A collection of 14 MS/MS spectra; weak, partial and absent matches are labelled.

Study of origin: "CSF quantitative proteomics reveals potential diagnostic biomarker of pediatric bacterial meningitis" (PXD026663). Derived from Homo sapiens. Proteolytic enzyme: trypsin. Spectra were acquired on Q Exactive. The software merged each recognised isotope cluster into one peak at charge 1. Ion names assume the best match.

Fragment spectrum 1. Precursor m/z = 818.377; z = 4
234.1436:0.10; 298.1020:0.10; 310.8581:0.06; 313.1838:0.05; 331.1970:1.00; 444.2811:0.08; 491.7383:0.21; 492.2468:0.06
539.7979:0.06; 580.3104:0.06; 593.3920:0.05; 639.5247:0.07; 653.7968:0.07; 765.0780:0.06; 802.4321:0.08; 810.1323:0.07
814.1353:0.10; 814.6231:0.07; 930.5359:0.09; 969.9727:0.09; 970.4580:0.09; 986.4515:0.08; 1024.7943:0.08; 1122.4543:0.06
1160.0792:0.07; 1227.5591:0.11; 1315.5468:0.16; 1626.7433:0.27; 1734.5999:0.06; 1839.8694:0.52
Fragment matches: 234.1436 -> y2 +SK | 331.1970 -> y3 +P | 444.2811 -> y4 +L | 802.4321 -> y7 +QET | 930.5359 -> y8 +K | 1839.8694 -> y16 | 969.9727 -> y17^2 +V | 313.1838 -> y3-H2O | 298.1020 -> b3-NH3 | 1315.5468 -> b13-NH3 | 814.1353 -> prec-NH3^4
First choice: QADSGSSEEKQNAVSSEETNDFKQETLPSK, weak
Neutral mass: 3269.479 Da

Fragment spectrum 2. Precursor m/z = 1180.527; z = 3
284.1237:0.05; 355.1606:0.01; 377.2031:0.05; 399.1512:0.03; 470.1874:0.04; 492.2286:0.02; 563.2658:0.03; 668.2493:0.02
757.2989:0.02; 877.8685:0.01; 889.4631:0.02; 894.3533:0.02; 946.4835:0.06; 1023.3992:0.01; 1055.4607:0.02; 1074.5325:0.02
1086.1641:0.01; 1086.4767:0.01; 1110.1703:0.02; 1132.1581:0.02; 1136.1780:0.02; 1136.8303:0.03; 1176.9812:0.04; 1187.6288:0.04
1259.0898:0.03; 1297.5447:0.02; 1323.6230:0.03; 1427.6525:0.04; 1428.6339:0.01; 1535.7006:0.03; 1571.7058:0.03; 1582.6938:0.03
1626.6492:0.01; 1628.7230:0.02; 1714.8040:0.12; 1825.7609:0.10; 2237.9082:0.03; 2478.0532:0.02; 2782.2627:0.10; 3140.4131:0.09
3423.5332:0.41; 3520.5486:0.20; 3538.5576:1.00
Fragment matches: 377.2031 -> y3 +TEK | 492.2286 -> y4 +D | 563.2658 -> y5 +A | 889.4631 -> y8 +PTK | 946.4835 -> y9 +G | 1074.5325 -> y10 +Q | 1187.6288 -> y11 +I | 1714.8040 -> y16 | 1259.0898 -> y25^2 | 1323.6230 -> y26^2 +E | 1427.6525 -> y28^2 +AH | 1535.7006 -> y30^2 +SE | 1628.7230 -> y32^2 +DA | 284.1237 -> b3 +DPA | 399.1512 -> b4 +D | 470.1874 -> b5 +A | 757.2989 -> b8 +SEA | 894.3533 -> b9 +H | 1023.3992 -> b10 +E | 1626.6492 -> b16 | 877.8685 -> b18^2 +AG | 1825.7609 -> b19 +A | 2237.9082 -> b23 | 1176.9812 -> b24^2 +D | 1297.5447 -> b26^2 +IQ | 668.2493 -> b7-H2O | 355.1606 -> int(PADA)
First choice: DPADASEAHESSSRGEAGAPGEEDIQGPTKADTEK, very strong
Molecular formula: C142H223N43O63
Calculated mass: 3538.5568 Da
Protein's organism: Homo sapiens
Neutral mass: 3538.559 Da

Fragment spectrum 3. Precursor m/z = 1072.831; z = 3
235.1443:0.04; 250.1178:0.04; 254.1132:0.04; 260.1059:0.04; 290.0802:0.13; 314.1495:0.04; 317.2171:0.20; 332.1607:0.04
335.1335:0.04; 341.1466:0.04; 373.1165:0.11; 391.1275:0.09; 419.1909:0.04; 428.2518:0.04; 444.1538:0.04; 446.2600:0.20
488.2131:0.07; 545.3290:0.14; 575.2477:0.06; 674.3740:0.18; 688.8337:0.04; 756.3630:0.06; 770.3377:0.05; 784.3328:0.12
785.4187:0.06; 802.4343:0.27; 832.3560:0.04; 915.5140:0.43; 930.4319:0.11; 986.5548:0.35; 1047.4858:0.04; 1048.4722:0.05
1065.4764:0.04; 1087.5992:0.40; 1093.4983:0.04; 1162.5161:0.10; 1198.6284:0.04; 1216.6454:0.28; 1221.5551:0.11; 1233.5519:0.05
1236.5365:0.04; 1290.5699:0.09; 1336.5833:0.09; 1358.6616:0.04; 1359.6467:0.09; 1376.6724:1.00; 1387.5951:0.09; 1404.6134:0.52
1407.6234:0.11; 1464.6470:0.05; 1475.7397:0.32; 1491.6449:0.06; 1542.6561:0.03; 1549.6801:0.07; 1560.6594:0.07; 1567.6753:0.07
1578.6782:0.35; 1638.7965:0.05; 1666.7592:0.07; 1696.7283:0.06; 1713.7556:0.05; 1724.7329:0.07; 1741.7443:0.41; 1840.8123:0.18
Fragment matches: 317.2171 -> y3 +GLK | 446.2600 -> y4 +E | 545.3290 -> y5 +V | 674.3740 -> y6 +E | 802.4343 -> y7 +Q | 915.5140 -> y8 +L | 986.5548 -> y9 +A | 1087.5992 -> y10 +T | 1216.6454 -> y11 +E | 1376.6724 -> y12 +C[Carbamidomethyl] | 688.8337 -> y12^2 | 1475.7397 -> y13 +V | 1638.7965 -> y14 +Y | 930.4319 -> b9 | 1093.4983 -> b10 +Y | 1221.5551 -> b11 +Q | 1336.5833 -> b12 +D | 1407.6234 -> b13 +A | 1464.6470 -> b14 +G | 1578.6782 -> b15 +N | 1741.7443 -> b16 +Y | 1840.8123 -> b17 +V | 428.2518 -> y4-H2O | 1198.6284 -> y11-H2O | 1358.6616 -> y12-H2O | 1359.6467 -> y12-NH3 | 254.1132 -> b3-H2O | 341.1466 -> b4-H2O | 488.2131 -> b5-H2O | 575.2477 -> b6-H2O | 1560.6594 -> b15-H2O | 1724.7329 -> b16-NH3 | 1713.7556 -> a16 | 260.1059 -> int(VC[Carbamidomethyl]) | 290.0802 -> int(C[Carbamidomethyl]E) | 314.1495 -> int(PSF-H2O) | 332.1607 -> int(PSF) | 335.1335 -> int(GNY) | 373.1165 -> int(C[Carbamidomethyl]ET-H2O) | 391.1275 -> int(C[Carbamidomethyl]ET) | 419.1909 -> int(SPSF)
First choice: SSPSFSSLHYQDAGNYVC[Carbamidomethyl]ETALQEVEGLK, very strong
Molecular formula: C139H210N36O50S
Calculated mass: 3215.4717 Da
Protein's organism: Homo sapiens
Neutral mass: 3215.471 Da

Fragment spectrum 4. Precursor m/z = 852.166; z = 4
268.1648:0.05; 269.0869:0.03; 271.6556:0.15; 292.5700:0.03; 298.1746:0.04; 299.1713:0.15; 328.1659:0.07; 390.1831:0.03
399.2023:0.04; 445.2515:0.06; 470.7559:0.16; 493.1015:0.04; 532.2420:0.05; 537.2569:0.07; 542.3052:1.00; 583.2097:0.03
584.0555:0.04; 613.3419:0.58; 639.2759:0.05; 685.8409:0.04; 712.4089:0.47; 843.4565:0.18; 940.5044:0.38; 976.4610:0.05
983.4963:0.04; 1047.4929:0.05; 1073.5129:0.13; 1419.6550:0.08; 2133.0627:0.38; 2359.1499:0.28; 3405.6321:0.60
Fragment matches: 445.2515 -> y4 | 542.3052 -> y5 +P | 271.6556 -> y5^2 | 613.3419 -> y6 +A | 712.4089 -> y7 +V | 843.4565 -> y8 +M | 940.5044 -> y9 +P | 470.7559 -> y9^2 | 2133.0627 -> y21 | 2359.1499 -> y23 +PE | 299.1713 -> b3 +VQA | 976.4610 -> b9 | 1047.4929 -> b10 +A | 3405.6321 -> prec | 268.1648 -> int(PAV)
First choice: VQALNDMGFAPEPAVVMGHSGEDLPMVAPGNVR, strong
Molecular formula: C147H233N41O46S3
Calculated mass: 3404.6316 Da
Protein's organism: Homo sapiens
Neutral mass: 3404.635 Da

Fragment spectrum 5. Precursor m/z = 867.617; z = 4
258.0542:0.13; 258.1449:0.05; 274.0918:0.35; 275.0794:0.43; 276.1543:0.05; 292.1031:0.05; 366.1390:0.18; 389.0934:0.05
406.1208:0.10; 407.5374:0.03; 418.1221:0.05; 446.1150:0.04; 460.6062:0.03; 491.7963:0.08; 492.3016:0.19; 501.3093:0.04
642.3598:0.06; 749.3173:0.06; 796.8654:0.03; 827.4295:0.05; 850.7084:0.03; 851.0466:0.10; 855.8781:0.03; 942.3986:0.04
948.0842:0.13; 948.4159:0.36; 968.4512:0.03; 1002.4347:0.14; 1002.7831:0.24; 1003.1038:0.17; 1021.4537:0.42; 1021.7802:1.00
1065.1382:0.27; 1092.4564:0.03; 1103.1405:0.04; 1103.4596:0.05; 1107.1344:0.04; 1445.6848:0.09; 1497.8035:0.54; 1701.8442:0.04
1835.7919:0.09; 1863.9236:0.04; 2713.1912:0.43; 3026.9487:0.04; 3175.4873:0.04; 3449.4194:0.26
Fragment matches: 276.1543 -> y2 +EK | 749.3173 -> y6 | 1445.6848 -> y12 | 1835.7919 -> y15 +C[Carbamidomethyl]TE | 850.7084 -> y22^3 | 2713.1912 -> y23 +Y | 948.0842 -> y24^3 +E | 1002.4347 -> y25^3 +Y | 1021.4537 -> y26^3 +G | 1065.1382 -> y27^3 +M | 1103.1405 -> y28^3 +N | 275.0794 -> b2 +C[Carbamidomethyl]N | 406.1208 -> b3 +M | 258.1449 -> y2-H2O | 258.0542 -> b2-NH3 | 389.0934 -> b3-NH3 | 446.1150 -> b4-NH3 | 948.4159 -> y24^3 M+1 | 1021.7802 -> y26^3 M+1
First choice: C[Carbamidomethyl]NMGYEYSERGDAVC[Carbamidomethyl]TESGWRPLPSC[Carbamidomethyl]EEK, strong
Molecular formula: C143H215N41O52S4
Calculated mass: 3466.4323 Da
Protein's organism: Homo sapiens
Neutral mass: 3466.439 Da

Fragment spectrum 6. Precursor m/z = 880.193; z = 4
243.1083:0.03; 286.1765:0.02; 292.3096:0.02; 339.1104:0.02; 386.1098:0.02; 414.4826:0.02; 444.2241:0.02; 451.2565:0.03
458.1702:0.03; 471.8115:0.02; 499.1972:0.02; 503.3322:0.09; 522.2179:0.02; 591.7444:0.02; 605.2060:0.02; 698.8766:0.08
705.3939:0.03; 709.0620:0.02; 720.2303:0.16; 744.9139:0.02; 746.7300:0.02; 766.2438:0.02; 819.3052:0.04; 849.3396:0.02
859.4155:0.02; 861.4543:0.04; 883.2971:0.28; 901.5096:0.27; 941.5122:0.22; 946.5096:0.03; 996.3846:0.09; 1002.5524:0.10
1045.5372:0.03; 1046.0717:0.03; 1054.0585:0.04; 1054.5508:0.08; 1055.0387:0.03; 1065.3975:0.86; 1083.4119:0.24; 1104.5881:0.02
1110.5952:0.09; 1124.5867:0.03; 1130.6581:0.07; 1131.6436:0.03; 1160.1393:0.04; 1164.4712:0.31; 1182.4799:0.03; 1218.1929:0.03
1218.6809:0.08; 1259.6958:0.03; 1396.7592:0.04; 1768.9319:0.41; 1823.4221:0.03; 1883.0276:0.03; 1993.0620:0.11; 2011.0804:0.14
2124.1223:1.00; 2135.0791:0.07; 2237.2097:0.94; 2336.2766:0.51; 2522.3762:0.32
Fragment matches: 503.3322 -> y4 | 705.3939 -> y6 +SD | 901.5096 -> y8 +PV | 451.2565 -> y8^2 | 1002.5524 -> y9 +T | 1130.6581 -> y10 +K | 1259.6958 -> y11 +E | 1396.7592 -> y12 +H | 698.8766 -> y12^2 | 1768.9319 -> y15 +C[Carbamidomethyl]VL | 941.5122 -> y16^2 +L | 2124.1223 -> y18 +NQ | 2237.2097 -> y19 +L | 2336.2766 -> y20 +V | 1218.1929 -> y21^2 +V | 2522.3762 -> y22 +S | 605.2060 -> b5 | 720.2303 -> b6 +D | 883.2971 -> b7 +Y | 996.3846 -> b8 +L | 1083.4119 -> b9 +S | 1182.4799 -> b10 +V | 1993.0620 -> y17-NH3 | 1054.0585 -> y18-NH3^2 | 1110.5952 -> y19-NH3^2 | 1160.1393 -> y20-NH3^2 | 1065.3975 -> b9-H2O | 1164.4712 -> b10-H2O | 243.1083 -> int(NQ) | 286.1765 -> int(SVV) | 458.1702 -> int(PC[Carbamidomethyl]AE) | 1054.5508 -> y18-NH3^2 M+1
First choice: M[Oxidation]PC[Carbamidomethyl]AEDYLSVVLNQLC[Carbamidomethyl]VLHEKTPVSDRVTK, very strong
Molecular formula: C151H249N41O49S3
Calculated mass: 3516.7415 Da
Protein's organism: Homo sapiens
Neutral mass: 3516.743 Da

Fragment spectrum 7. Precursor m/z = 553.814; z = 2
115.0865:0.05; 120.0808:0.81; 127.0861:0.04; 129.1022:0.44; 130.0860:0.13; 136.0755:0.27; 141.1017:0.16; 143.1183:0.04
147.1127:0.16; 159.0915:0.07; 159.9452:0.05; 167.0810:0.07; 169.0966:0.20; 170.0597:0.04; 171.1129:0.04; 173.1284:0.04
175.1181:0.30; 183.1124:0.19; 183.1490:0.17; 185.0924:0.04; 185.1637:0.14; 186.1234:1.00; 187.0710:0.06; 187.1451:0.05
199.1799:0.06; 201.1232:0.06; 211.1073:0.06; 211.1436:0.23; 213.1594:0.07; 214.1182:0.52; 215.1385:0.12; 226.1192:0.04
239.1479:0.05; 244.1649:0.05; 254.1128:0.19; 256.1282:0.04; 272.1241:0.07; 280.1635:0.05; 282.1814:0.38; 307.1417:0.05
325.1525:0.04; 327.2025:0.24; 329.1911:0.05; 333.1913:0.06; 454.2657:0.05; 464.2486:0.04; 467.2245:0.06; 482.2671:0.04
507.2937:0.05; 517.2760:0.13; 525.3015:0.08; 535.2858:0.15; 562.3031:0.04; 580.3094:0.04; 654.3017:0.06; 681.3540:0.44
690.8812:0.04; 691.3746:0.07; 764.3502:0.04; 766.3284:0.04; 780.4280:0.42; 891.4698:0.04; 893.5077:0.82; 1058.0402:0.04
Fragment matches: 175.1181 -> y1 +R | 467.2245 -> y3 +YE | 580.3094 -> y4 +L | 681.3540 -> y5 +T | 780.4280 -> y6 +V | 893.5077 -> y7 +L | 214.1182 -> b2 +NV | 327.2025 -> b3 +L | 562.3031 -> y4-H2O | 186.1234 -> a2 | 173.1284 -> int(VT-CO) | 183.1124 -> int(VT-H2O) | 185.1637 -> int(VL-CO) | 187.1451 -> int(TL-CO) | 201.1232 -> int(VT) | 213.1594 -> int(VL) | 215.1385 -> int(TL) | 136.0755 -> immonium Y
First choice: NVLVTLYER, very strong
Molecular formula: C50H83N13O15
Calculated mass: 1105.6132 Da
Protein's organism: Homo sapiens
Neutral mass: 1105.613 Da

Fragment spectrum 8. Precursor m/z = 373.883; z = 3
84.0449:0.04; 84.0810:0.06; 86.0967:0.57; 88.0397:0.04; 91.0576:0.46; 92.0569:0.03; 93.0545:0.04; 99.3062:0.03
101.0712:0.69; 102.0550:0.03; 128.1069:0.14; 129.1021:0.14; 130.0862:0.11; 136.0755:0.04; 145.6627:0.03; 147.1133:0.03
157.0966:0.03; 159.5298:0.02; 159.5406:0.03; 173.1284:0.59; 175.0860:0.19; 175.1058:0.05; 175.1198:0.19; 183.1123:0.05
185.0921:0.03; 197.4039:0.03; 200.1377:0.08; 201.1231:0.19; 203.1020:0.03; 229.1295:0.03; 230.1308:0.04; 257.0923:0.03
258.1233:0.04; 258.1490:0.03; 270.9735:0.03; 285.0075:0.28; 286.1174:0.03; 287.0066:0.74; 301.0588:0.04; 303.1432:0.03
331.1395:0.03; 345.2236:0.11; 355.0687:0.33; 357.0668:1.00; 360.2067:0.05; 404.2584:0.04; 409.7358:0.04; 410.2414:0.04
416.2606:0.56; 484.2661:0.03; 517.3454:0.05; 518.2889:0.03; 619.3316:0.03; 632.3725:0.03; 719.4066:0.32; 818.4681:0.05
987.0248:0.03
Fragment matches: 175.1198 -> y1 +R | 404.2584 -> y3 +TK | 517.3454 -> y4 +L | 632.3725 -> y5 +D | 719.4066 -> y6 +S | 360.2067 -> y6^2 | 818.4681 -> y7 +V | 409.7358 -> y7^2 | 201.1231 -> b2 +VT | 183.1123 -> b2-H2O | 173.1284 -> a2 | 84.0810 -> immonium K-NH3 | 86.0967 -> immonium L/I | 88.0397 -> immonium D | 410.2414 -> y7^2 M+1
First choice: VTTVSDLTKR, very strong
Molecular formula: C47H86N14O17
Calculated mass: 1118.6295 Da
Neutral mass: 1118.627 Da

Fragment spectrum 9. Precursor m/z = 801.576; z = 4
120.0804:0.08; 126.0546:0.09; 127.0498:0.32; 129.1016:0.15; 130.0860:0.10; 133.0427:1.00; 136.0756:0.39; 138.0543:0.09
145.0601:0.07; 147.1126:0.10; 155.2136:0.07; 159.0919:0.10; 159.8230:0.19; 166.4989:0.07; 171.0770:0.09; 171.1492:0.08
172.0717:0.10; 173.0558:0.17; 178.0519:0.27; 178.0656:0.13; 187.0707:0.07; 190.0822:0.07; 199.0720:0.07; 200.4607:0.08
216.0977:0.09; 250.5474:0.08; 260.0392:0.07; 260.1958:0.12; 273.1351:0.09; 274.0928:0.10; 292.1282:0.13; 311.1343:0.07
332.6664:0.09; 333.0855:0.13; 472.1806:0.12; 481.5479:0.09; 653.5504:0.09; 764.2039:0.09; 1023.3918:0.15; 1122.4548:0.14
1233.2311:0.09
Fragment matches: 147.1126 -> y1 +K | 260.1958 -> y2 +I | 1023.3918 -> y8 | 1122.4548 -> y9 +V | 173.0558 -> b2 +GD | 333.0855 -> b3 +C[Carbamidomethyl] | 129.1016 -> y1-H2O | 130.0860 -> y1-NH3 | 145.0601 -> a2 | 133.0427 -> immonium C(cam) | 136.0756 -> immonium Y | 159.0919 -> immonium W
First choice: GDC[Carbamidomethyl]C[Carbamidomethyl]TNYQVVC[Carbamidomethyl]KGESHWVDDDC[Carbamidomethyl]EEIK, weak
Neutral mass: 3202.275 Da

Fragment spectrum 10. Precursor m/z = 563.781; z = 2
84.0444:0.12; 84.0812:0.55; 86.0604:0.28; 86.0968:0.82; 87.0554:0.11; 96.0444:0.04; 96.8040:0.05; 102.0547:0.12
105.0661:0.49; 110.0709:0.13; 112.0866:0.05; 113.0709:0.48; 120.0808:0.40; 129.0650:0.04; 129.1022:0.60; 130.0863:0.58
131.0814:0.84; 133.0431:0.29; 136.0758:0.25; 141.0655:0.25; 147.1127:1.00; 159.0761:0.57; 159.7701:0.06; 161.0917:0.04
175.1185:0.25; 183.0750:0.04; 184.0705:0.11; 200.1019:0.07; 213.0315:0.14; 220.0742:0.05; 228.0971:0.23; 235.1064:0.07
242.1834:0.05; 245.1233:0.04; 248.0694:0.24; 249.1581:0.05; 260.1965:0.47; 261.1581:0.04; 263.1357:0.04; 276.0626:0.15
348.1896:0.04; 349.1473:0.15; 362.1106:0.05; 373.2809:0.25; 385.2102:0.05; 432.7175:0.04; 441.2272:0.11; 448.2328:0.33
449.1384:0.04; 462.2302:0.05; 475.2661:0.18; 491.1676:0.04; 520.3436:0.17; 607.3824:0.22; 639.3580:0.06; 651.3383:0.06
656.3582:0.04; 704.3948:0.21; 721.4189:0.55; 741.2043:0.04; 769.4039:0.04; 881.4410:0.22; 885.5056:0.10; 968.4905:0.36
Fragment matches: 147.1127 -> y1 +K | 260.1965 -> y2 +L | 373.2809 -> y3 +L | 520.3436 -> y4 +F | 607.3824 -> y5 +S | 721.4189 -> y6 +N | 881.4410 -> y7 +C[Carbamidomethyl] | 441.2272 -> y7^2 | 968.4905 -> y8 +S | 159.0761 -> b2 +GT | 129.1022 -> y1-H2O | 130.0863 -> y1-NH3 | 704.3948 -> y6-NH3 | 432.7175 -> y7-NH3^2 | 141.0655 -> b2-H2O | 228.0971 -> b3-H2O | 131.0814 -> a2 | 220.0742 -> int(SC[Carbamidomethyl]-CO) | 235.1064 -> int(SF) | 248.0694 -> int(SC[Carbamidomethyl]) | 261.1581 -> int(FL) | 348.1896 -> int(SFL) | 349.1473 -> int(NSF) | 362.1106 -> int(SC[Carbamidomethyl]N) | 462.2302 -> int(NSFL) | 84.0812 -> immonium K-NH3 | 86.0968 -> immonium L/I | 87.0554 -> immonium N | 120.0808 -> immonium F | 133.0431 -> immonium C(cam)
First choice: GTSC[Carbamidomethyl]NSFLLK, very strong
Molecular formula: C48H79N13O16S
Calculated mass: 1125.5488 Da
Protein's organism: Homo sapiens
Neutral mass: 1125.547 Da

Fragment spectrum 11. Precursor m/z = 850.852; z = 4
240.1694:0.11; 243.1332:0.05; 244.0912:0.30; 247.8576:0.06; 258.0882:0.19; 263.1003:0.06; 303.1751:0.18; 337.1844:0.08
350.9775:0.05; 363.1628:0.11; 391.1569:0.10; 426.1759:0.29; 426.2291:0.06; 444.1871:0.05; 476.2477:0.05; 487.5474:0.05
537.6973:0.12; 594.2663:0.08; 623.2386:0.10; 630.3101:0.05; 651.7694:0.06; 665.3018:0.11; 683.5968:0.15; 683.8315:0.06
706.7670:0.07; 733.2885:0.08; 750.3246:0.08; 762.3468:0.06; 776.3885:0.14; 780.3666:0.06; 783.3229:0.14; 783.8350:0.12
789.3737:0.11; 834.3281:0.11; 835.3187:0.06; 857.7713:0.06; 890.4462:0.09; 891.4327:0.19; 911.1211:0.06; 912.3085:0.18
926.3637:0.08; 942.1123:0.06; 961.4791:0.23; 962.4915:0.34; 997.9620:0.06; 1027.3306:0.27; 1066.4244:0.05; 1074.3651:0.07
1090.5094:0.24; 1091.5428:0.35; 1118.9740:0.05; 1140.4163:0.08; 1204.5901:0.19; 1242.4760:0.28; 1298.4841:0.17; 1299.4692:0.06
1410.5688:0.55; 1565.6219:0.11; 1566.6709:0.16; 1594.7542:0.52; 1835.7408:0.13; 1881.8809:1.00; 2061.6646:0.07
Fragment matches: 623.2386 -> y5 | 912.3085 -> y7 +EC[Carbamidomethyl] | 1027.3306 -> y8 +D | 1140.4163 -> y9 +L | 1298.4841 -> y11 +SA | 783.3229 -> y14^2 +PGI | 537.6973 -> b9^2 | 1242.4760 -> b11 +PA | 1410.5688 -> b13 +PA | 834.3281 -> b15^2 +PC[Carbamidomethyl] | 1835.7408 -> b17 +PA | 337.1844 -> int(PAPA) | 426.1759 -> int(C[Carbamidomethyl]PAP) | 594.2663 -> int(PAPAPC[Carbamidomethyl])
First choice: C[Carbamidomethyl]GPC[Carbamidomethyl]RPEGC[Carbamidomethyl]PAPAPC[Carbamidomethyl]PAPGISALDEC[Carbamidomethyl]GC[Carbamidomethyl]C[Carbamidomethyl]AR, strong
Molecular formula: C134H214N44O46S7
Calculated mass: 3399.3804 Da
Protein's organism: Homo sapiens
Neutral mass: 3399.379 Da

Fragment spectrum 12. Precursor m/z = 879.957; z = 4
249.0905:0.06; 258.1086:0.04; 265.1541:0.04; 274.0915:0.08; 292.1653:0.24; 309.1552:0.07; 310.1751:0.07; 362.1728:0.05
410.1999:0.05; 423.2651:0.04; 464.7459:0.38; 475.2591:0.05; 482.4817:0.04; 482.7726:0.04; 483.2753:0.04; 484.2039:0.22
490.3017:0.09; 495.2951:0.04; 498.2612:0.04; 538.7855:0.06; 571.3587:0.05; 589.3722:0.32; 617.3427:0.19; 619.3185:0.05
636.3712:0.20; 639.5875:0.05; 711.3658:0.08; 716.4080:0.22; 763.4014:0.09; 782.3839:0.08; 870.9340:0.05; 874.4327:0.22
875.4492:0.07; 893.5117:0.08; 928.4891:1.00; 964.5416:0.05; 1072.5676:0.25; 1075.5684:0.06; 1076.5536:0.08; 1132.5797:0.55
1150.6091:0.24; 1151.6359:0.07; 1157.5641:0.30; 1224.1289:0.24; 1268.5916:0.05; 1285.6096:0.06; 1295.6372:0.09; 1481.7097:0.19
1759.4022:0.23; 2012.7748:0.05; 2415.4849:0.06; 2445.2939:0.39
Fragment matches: 310.1751 -> y2 +YK | 423.2651 -> y3 +L | 617.3427 -> y5 +GH | 716.4080 -> y6 +V | 928.4891 -> y8 +PD | 464.7459 -> y8^2 | 1075.5684 -> y9 +F | 1132.5797 -> y10 +G | 1295.6372 -> y11 +Y | 1481.7097 -> y13 +AD | 490.3017 -> b4 | 589.3722 -> b5 +V | 1072.5676 -> b9 | 292.1653 -> y2-H2O | 571.3587 -> b5-H2O | 875.4492 -> prec-H2O^4 | 258.1086 -> int(EQ) | 309.1552 -> int(PPN) | 484.2039 -> int(PEEQ) | 619.3185 -> int(PDVGHL) | 636.3712 -> int(PPNTLI)
First choice: VVYKVPEEQPPNTLIGSLAADYGFPDVGHLYK, strong
Molecular formula: C164H246N38O48
Calculated mass: 3515.7977 Da
Protein's organism: Homo sapiens
Neutral mass: 3515.799 Da

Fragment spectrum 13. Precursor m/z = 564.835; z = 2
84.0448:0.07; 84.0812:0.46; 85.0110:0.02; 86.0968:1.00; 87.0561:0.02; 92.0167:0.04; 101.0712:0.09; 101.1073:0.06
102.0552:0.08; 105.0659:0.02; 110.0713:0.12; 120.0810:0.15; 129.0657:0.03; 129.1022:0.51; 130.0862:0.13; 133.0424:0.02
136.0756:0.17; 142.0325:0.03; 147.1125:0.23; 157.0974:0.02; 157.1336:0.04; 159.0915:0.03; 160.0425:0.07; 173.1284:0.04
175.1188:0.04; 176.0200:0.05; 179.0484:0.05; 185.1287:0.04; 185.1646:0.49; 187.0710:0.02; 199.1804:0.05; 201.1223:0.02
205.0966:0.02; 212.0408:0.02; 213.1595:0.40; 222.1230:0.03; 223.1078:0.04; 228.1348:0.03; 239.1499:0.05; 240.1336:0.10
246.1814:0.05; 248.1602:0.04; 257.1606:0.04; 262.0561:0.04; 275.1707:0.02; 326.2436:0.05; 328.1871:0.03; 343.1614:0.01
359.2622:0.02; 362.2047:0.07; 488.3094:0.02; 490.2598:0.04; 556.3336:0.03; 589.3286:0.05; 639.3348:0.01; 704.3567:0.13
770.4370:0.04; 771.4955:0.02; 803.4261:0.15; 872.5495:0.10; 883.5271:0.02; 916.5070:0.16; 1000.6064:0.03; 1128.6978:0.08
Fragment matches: 147.1125 -> y1 +K | 275.1707 -> y2 +Q | 362.2047 -> y3 +S | 490.2598 -> y4 +Q | 589.3286 -> y5 +V | 704.3567 -> y6 +D | 803.4261 -> y7 +V | 916.5070 -> y8 +I | 213.1595 -> b2 +VL | 326.2436 -> b3 +I | 129.1022 -> y1-H2O | 130.0862 -> y1-NH3 | 257.1606 -> y2-H2O | 185.1646 -> a2 | 228.1348 -> int(VQ) | 328.1871 -> int(IVD) | 343.1614 -> int(DVQ) | 84.0448 -> immonium Q-NH3 | 84.0812 -> immonium K-NH3 | 86.0968 -> immonium L/I | 101.0712 -> immonium Q | 101.1073 -> immonium K
First choice: VLIVDVQSQK, very strong
Molecular formula: C50H89N13O16
Calculated mass: 1127.6550 Da
Protein's organism: Homo sapiens
Neutral mass: 1127.655 Da

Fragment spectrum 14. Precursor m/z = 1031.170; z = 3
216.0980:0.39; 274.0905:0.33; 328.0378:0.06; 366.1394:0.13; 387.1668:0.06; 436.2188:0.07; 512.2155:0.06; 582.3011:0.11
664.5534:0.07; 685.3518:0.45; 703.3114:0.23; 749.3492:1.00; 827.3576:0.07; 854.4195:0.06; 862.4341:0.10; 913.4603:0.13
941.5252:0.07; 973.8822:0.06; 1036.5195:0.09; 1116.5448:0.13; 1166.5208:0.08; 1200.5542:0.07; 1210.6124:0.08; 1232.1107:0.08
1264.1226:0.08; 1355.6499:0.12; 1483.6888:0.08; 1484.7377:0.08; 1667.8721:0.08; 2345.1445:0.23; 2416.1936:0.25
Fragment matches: 436.2188 -> y4 | 749.3492 -> y7 +PSE | 862.4341 -> y8 +I | 1355.6499 -> y12 | 913.4603 -> y16^2 | 1036.5195 -> y18^2 +FV | 1116.5448 -> y19^2 +C[Carbamidomethyl] | 2345.1445 -> y20 +L | 2416.1936 -> y21 +A | 1264.1226 -> b22^2 | 685.3518 -> y7-CH4SO | 854.4195 -> y15-NH3^2 | 216.0980 -> int(QS)
First choice: GQSQFQALC[Carbamidomethyl]FVTQLQHNEIIPSEAM[Oxidation]AK, strong
Molecular formula: C134H211N37O43S2
Calculated mass: 3090.4903 Da
Protein's organism: Homo sapiens
Neutral mass: 3090.488 Da